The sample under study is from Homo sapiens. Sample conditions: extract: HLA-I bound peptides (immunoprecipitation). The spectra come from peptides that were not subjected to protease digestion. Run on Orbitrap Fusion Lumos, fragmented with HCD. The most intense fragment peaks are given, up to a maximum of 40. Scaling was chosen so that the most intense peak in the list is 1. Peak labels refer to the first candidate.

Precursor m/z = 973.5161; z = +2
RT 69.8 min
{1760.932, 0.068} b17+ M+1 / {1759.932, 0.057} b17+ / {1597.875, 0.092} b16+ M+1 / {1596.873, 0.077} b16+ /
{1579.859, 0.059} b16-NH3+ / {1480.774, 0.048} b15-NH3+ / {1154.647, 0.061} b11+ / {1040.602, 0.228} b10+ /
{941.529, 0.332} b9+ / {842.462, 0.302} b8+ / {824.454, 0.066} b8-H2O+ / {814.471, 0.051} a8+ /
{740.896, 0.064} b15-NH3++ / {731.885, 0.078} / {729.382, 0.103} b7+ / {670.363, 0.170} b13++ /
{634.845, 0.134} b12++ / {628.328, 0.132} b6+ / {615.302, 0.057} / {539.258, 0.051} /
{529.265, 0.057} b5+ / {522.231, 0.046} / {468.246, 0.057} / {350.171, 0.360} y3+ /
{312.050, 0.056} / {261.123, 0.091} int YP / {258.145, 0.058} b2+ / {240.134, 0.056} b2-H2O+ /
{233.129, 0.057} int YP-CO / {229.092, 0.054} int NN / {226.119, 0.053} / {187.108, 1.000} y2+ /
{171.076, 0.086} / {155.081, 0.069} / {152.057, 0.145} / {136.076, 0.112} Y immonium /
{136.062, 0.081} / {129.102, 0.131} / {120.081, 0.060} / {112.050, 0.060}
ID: KEVGDVTIVVNNAGTVYPA
Probability correct: 0.99
Mods: none; Molecular formula: C86H140N22O29; Precursor mass error: +1.0 ppm; Intensity explained: 79%; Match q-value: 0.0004; Species: Homo sapiens; Precursor neutral mass: 1945.018 Da; Residues whose order the peaks leave open: K1-E2, V3-D5, G14-V16, P18-A19